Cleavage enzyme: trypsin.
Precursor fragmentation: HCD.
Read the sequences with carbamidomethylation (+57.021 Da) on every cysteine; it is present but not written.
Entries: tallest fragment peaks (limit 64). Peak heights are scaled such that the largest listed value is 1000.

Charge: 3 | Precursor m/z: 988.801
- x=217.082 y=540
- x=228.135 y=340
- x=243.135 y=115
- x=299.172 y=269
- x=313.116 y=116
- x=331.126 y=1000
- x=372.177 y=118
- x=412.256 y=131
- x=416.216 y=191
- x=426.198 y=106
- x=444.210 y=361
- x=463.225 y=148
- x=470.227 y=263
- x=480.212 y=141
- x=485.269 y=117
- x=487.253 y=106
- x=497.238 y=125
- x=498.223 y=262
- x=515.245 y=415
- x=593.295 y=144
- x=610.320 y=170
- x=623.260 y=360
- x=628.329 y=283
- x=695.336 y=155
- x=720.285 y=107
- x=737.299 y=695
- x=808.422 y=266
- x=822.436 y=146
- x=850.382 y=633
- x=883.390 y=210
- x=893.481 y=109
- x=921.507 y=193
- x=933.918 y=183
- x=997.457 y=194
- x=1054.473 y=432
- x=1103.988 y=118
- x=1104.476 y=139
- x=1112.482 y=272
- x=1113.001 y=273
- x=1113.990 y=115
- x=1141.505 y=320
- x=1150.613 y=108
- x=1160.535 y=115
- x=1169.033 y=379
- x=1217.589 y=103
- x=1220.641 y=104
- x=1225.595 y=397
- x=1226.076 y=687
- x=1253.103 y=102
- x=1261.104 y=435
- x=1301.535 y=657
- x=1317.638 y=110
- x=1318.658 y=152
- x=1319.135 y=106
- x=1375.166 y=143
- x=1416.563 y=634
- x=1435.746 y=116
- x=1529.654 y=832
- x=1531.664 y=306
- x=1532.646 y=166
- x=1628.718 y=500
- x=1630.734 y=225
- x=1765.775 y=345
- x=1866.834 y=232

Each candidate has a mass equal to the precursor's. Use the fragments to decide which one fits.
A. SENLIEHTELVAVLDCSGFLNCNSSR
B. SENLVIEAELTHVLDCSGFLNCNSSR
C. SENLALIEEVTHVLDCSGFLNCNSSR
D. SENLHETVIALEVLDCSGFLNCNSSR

SENLALIEEVTHVLDCSGFLNCNSSR, candidate C.

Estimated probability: 99%
Labelled peaks: 217.08: b2+ | 228.14: NL internal | 243.14: IE internal | 299.17: NLA internal | 313.12: b3-H2O+ | 331.13: b3+ | 372.18: IEE internal | 412.26: NLAL internal | 416.22: a4+ | 426.20: b4-H2O+ | 444.21: b4+ | 463.23: y4+ | 487.25: a5+ | 497.24: b5-H2O+ | 498.22: b5-NH3+ | 515.25: b5+ | 610.32: b6-H2O+ | 623.26: y5+ | 628.33: b6+ | 737.30: y6+ | 850.38: y7+ | 883.39: y15++ | 933.92: y16++ | 997.46: y8+ | 1054.47: y9+ | 1103.99: y19-NH3++ | 1112.48: y19++ | 1141.51: y10+ | 1169.03: y20++ | 1261.10: y22++ | 1301.54: y11+ | 1317.64: y23++ | 1318.66: b12-H2O+ | 1416.56: y12+ | 1435.75: b13+ | 1529.65: y13+ | 1628.72: y14+ | 1765.78: y15+ | 1866.83: y16+